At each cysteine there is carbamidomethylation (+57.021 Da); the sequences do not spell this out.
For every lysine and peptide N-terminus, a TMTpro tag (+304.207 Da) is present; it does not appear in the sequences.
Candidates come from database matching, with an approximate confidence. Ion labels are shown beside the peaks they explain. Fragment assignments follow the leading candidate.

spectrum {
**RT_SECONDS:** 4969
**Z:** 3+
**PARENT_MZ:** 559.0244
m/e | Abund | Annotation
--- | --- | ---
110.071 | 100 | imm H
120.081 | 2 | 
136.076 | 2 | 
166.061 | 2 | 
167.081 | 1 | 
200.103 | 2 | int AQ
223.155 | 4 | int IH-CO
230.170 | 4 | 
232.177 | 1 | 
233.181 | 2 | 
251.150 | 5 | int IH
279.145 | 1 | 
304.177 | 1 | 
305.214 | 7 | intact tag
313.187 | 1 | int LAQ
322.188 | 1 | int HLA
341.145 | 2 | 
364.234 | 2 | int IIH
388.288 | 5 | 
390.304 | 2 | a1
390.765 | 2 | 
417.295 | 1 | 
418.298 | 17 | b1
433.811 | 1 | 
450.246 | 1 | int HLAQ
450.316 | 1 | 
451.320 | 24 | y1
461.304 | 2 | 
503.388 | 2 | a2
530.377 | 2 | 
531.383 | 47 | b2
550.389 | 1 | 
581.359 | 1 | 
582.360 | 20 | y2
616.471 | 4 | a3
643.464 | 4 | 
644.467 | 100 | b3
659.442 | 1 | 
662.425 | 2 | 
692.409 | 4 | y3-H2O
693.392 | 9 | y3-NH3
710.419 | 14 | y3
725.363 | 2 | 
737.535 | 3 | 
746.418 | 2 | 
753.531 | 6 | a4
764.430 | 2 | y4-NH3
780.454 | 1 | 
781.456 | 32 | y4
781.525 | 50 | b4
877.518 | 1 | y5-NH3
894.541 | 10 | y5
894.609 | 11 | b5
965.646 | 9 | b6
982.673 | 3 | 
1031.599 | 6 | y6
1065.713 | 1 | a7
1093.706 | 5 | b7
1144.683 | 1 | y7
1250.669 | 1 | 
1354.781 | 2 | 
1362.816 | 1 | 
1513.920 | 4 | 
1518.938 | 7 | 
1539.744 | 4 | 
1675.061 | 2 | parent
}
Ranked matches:
1. LIIHLAQMK [99%]
Modified residues: only the fixed ones | Error: +0.1 ppm | Explained intensity: 87% | Bond coverage: 8 of 8 | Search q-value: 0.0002 | From protein: Transmembrane prolyl 4-hydroxylase (P4htm, A6I372) | Position in protein: 159-167 | Precursor neutral mass: 1674.051 Da

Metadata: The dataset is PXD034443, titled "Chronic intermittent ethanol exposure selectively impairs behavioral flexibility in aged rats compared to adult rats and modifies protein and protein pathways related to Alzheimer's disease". Sample from Rattus norvegicus. enzyme=trypsin. The data come from Q Exactive HF.